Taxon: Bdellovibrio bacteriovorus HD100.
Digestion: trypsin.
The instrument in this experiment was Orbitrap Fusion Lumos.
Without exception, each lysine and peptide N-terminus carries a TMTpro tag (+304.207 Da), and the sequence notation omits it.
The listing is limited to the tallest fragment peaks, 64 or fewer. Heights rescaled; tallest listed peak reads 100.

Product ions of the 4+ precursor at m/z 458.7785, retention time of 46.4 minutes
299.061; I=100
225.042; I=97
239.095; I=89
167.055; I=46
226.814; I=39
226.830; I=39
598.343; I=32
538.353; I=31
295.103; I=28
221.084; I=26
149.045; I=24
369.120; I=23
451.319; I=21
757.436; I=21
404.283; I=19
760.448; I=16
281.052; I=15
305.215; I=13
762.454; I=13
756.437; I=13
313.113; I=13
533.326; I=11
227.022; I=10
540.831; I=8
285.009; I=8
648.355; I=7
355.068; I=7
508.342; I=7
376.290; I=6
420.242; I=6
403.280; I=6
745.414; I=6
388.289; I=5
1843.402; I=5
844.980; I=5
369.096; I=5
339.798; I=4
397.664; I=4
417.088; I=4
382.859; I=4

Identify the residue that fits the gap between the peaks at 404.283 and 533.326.
A gap of 129.043 fits glutamate (E), residue mass 129.043.

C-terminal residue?
K = lysine.

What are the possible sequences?
VEDKDVSK
Probability: 0.99

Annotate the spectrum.
* 305.215 = intact tag
* 376.290 = a1+
* 404.283 = b1+
* 451.319 = y1+
* 533.326 = b2+
* 538.353 = y2+
* 540.831 = b4++
* 598.343 = b5++
* 648.355 = b3+

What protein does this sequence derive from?
UTP--glucose-1-phosphate uridylyltransferase (galF, Q6MGZ2), residues 165 to 172.

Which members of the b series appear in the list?
b1, b2, b3, b4 and b5.

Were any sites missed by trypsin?
Missed after K4; count 1.